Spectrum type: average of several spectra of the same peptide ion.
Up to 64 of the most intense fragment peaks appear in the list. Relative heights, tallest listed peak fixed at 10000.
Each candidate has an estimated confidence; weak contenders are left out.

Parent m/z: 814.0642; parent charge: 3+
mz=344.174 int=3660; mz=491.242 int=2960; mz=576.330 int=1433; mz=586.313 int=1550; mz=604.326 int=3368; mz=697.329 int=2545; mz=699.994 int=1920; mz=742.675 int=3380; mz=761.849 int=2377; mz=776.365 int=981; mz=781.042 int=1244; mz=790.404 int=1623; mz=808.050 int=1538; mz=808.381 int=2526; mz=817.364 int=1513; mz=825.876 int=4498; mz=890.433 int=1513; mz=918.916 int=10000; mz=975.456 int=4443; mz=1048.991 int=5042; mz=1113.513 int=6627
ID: TLEFLWQEGHTAHATLEEAEK - 90%
PTMs: none
Chemical formula: C109H162N28O36
Backbone bonds with an ion: 8 of 20
Peak annotations: 918.92 -> y16²⁺, 1113.51 -> y19²⁺, 1048.99 -> y18²⁺, 825.88 -> y15²⁺, 975.46 -> y17²⁺, 344.17 -> b3, 742.68 -> y19³⁺, 604.33 -> b5, 491.24 -> b4, 697.33 -> y13²⁺, 808.38 -> p-NH3³⁺, 761.85 -> y14²⁺, 790.40 -> b6, 586.31 -> b5-H2O, 808.05 -> p-H2O³⁺, 817.36 -> y15-NH3²⁺, 890.43 -> y8, 576.33 -> a5

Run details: Species of origin: Zea mays. For these spectra the fragmentation method was CID.